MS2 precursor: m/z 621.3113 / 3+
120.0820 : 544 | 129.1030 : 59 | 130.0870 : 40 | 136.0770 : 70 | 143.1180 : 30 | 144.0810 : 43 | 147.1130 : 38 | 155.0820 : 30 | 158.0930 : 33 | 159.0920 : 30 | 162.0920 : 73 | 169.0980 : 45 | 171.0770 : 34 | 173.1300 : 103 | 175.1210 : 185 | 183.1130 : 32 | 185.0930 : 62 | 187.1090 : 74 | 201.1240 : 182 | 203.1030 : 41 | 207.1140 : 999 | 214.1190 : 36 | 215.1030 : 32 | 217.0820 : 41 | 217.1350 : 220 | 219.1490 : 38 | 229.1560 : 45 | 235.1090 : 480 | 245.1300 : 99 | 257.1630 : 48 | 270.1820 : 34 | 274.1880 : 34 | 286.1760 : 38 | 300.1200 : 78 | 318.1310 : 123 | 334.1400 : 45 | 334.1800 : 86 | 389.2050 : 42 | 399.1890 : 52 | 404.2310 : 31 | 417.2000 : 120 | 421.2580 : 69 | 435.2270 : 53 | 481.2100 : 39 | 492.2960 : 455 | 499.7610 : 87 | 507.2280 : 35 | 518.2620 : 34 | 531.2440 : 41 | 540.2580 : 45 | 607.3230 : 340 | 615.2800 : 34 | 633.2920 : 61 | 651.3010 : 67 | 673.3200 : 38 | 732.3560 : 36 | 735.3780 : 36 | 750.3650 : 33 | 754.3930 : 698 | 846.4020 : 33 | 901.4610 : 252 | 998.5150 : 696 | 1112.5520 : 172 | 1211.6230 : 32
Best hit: SFVTTDVNPFFDAFVR
Estimated probability: 99%
Formula: C88H124N20O25 | Calculated monoisotopic mass: 1860.9046 Da | Intensity explained: 88% | Bond coverage: 13 of 15 | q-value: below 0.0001
Interpreted peaks:
175.1210 y_1
274.1880 y_2
421.2580 y_3
492.2960 y_4
607.3230 y_5
754.3930 y_6
901.4610 y_7
998.5150 y_8
499.7610 y_8++
1112.5520 y_9
1211.6230 y_10
235.1090 b_2
334.1800 b_3
435.2270 b_4
651.3010 b_6
750.3650 b_7
158.0930 y_1-NH3
257.1630 y_2-NH3
404.2310 y_3-NH3
518.2620 b_5-H2O
633.2920 b_6-H2O
732.3560 b_7-H2O
846.4020 b_8-H2O
207.1140 a_2
173.1300 internal-VT-CO
183.1130 internal-VT-H2O
185.0930 internal-TT-H2O
187.1090 internal-DV-CO
201.1240 internal-VT
203.1030 internal-TT
214.1190 internal-VN
215.1030 internal-DV
217.0820 internal-TD
217.1350 internal-PF-CO
245.1300 internal-PF
300.1200 internal-TTD-H2O
318.1310 internal-TTD
334.1400 internal-FDA
417.2000 internal-VTTD
481.2100 internal-FFDA
507.2280 internal-PFFD
120.0820 immonium F

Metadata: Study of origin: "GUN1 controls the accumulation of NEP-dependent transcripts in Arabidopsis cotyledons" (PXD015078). Species sampled: Arabidopsis thaliana. Proteins were subjected to digestion with trypsin. Instrument used: Q Exactive.